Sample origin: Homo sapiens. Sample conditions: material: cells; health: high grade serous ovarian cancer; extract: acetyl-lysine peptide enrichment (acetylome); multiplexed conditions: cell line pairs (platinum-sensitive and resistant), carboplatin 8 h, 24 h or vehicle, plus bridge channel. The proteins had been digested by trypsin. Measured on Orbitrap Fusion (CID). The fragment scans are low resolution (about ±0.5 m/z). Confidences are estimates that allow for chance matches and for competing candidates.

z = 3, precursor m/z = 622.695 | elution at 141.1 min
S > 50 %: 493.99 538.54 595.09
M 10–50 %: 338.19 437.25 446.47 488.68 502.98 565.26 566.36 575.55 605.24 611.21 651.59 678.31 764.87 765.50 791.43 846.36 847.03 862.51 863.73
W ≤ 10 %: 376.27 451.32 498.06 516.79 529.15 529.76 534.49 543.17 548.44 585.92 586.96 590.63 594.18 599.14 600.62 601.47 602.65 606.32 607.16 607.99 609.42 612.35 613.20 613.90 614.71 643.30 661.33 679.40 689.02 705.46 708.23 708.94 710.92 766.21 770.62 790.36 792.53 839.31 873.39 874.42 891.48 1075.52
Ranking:
- [TMT6plex]-PTFSQTIALLNIYR: 0.99
Mods: a TMT 6/10/11-plex tag on the N-terminus; Chemical formula: C84[13C]4H141N20[15N]O23; Monoisotopic mass: 1865.0614 Da; Intensity explained: 64%; Bond coverage: 10 of 13; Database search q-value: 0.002; Organism: Homo sapiens; Measured neutral mass: 1865.063 Da; Residues whose order the peaks leave open: T2-Q5
Annotation:
538.54  b8++
595.09  b9++
493.99  b7-H2O++
651.59  b10++
565.26  y4
678.31  y5
764.87  b12++
502.98  b7++
862.51  y7
338.19  y2
791.43  y6
566.36  y4 M+1
846.36  b13++
488.68  y8++
679.40  y5 M+1
873.39  b6-H2O
792.53  y6 M+1
891.48  b6
451.32  y3
790.36  b5
1075.52  b8
770.62  y13++
661.33  y5-NH3